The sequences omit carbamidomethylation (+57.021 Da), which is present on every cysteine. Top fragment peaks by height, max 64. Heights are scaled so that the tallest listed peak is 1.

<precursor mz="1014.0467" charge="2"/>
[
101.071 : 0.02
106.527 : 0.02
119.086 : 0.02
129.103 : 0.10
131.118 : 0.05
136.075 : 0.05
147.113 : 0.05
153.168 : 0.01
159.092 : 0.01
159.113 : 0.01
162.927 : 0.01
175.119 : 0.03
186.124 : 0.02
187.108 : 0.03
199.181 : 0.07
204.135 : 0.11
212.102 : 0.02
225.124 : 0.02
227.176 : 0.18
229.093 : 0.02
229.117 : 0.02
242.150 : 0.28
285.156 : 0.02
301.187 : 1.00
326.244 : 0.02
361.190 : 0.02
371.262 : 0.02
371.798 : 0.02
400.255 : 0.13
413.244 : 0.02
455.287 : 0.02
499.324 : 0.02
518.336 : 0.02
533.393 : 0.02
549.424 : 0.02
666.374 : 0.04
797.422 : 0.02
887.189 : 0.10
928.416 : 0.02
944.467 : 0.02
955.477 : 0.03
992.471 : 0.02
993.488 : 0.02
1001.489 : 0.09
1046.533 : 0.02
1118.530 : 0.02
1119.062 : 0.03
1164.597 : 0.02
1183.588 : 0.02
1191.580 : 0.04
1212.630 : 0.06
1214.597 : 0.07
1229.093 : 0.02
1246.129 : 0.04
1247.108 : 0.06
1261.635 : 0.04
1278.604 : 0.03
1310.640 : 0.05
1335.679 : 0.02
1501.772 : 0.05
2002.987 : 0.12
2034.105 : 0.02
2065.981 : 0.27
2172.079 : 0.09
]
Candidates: {"ILVEAGTMGTGGNVDIVVPGK": "high, 90%"}
PTMs: none | Theoretical neutral mass: 2026.0769 Da | Precursor error: +1.0 ppm | Intensity explained: 47% | From protein: Ubiquitin-like 1-activating enzyme E1A (Tb09.211.3610, Q38DE8) | Species: Trypanosoma brucei | Order not shown by the fragments: G6-I16
Ion assignments:
ion	m/z
y1-H2O	129.103
y1	147.113
y2-H2O	186.124
y2-NH3	187.108
a2	199.181
y2	204.135
b2	227.176
internal-GGN	229.093
internal-VE	229.117
y3	301.187
b3	326.244
y4	400.255
b4	455.287
y5	499.324
b8-H2O	797.422
b13-H2O	1183.588
y16	1501.772

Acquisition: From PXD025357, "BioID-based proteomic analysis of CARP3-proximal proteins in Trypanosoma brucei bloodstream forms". The specimen is from Trypanosoma brucei. Sample details: material: cells; time: bloodstream form. Peptides were generated by digestion with trypsin. MS instrument: Q Exactive. Fragment m/z values are singly charged equivalents where a charge could be assigned, and as recorded otherwise.